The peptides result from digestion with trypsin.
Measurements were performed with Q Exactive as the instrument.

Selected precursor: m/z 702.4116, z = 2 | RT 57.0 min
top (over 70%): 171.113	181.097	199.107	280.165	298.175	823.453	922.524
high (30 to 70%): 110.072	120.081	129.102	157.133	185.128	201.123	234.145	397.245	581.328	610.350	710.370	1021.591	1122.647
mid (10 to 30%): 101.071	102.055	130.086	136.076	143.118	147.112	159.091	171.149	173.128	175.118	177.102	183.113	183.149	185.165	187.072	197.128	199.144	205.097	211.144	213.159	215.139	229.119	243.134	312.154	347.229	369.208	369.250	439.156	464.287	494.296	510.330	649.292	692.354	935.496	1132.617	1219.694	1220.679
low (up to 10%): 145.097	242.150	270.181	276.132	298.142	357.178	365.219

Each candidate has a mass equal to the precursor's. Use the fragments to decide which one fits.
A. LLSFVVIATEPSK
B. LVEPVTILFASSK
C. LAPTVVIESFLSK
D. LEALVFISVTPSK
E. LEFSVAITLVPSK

Candidate C. Matched b and y ions by option: 2 for A, 3 for B, 13 for C, 3 for D and 3 for E.

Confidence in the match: 99%
Peak annotations: {"147.11": "y1 +K", "234.15": "y2 +S", "347.23": "y3 +L", "494.30": "y4 +F", "581.33": "y5 +S", "710.37": "y6 +E", "823.45": "y7 +I", "922.52": "y8 +V", "1021.59": "y9 +V", "1122.65": "y10 +T", "1219.69": "y11 +P", "610.35": "y11++", "185.13": "b2 +LA", "129.10": "y1-H2O", "130.09": "y1-NH3", "692.35": "y6-H2O", "365.22": "b4-H2O", "464.29": "b5-H2O", "157.13": "a2", "171.11": "PT-CO internal", "171.15": "VV-CO internal", "173.13": "TV-CO internal", "181.10": "PT-H2O internal", "183.11": "TV-H2O internal", "185.17": "VI-CO internal", "199.11": "PT internal", "199.14": "VV internal", "201.12": "TV internal", "213.16": "VI internal", "215.14": "IE-CO internal", "243.13": "IE internal", "280.17": "PTV-H2O internal", "298.18": "PTV internal", "397.25": "PTVV internal", "510.33": "PTVVI internal", "102.06": "immonium E", "120.08": "immonium F"}